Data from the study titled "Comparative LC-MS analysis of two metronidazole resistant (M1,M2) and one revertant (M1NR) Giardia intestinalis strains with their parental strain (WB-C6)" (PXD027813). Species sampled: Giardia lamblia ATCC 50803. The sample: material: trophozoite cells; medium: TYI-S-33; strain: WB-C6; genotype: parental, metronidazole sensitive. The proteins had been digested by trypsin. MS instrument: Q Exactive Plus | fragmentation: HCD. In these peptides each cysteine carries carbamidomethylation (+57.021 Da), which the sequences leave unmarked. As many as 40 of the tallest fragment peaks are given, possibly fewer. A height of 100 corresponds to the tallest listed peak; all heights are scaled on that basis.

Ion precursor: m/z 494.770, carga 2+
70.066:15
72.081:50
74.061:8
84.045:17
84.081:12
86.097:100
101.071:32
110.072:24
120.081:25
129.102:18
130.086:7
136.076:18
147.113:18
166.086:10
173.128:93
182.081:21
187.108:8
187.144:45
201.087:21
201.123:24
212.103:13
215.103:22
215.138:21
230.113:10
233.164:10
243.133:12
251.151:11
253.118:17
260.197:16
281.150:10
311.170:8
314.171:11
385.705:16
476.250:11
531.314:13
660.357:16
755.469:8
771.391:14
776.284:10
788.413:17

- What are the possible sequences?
  SLQEAAELK [99%]

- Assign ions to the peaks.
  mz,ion
86.097,imm. L/I
173.128,a2
101.071,imm. Q
201.123,b2
201.087,int EA
215.138,int EL-CO
147.113,y1
129.102,y1-H2O
84.045,imm. E-H2O
788.413,y7
260.197,y2
385.705,y7-H2O++
660.357,y6
771.391,y7-NH3
531.314,y5
243.133,int EL
84.081,imm. K-NH3
314.171,int AEL
311.170,b3-H2O
130.086,y1-NH3

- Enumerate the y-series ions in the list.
  y1, y2, y5, y6 and y7.

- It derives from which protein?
  Coiled-coil protein (GL50803_00113677, A0A644F1V6, Giardia intestinalis), residues 415 to 423.